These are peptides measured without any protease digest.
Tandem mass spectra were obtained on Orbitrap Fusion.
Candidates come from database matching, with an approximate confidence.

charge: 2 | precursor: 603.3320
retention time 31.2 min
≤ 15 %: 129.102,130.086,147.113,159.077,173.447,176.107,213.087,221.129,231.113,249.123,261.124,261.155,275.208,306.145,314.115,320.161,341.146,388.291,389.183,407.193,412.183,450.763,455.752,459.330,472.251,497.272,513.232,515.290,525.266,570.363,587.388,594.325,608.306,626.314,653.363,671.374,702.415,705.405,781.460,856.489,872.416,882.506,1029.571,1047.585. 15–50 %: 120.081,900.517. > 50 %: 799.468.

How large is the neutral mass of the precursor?
By the relation M = (m/z − 1.00728) × 2, M is 1204.649 Da.

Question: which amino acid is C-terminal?
K, lysine.

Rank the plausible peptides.
SAFTPDQALKK
Estimated probability: 0.99
Next best: none close

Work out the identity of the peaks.
147.113: y1
275.208: y2
388.291: y3
459.330: y4
587.388: y5
702.415: y6
799.468: y7
900.517: y8
450.763: y8++
1047.585: y9
159.077: b2
306.145: b3
407.193: b4
129.102: y1-H2O
130.086: y1-NH3
570.363: y5-NH3
781.460: y7-H2O
882.506: y8-H2O
1029.571: y9-H2O
515.290: y9-H2O++
389.183: b4-H2O
594.325: precursor-H2O++
213.087: int(PD)
221.129: int(FT-CO)
231.113: int(FT-H2O)
249.123: int(FT)
320.161: int(AFT)
341.146: int(PDQ)
412.183: int(PDQA)
525.266: int(PDQAL)
653.363: int(PDQALK)
120.081: imm(F)

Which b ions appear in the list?
b2, b3 and b4.

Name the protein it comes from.
Ectopic P granules protein 5 homolog (EPG5, Q9HCE0), residues 1263 to 1273.

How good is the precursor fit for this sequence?
A theoretical m/z of 603.3299 puts the error at +3.5 ppm.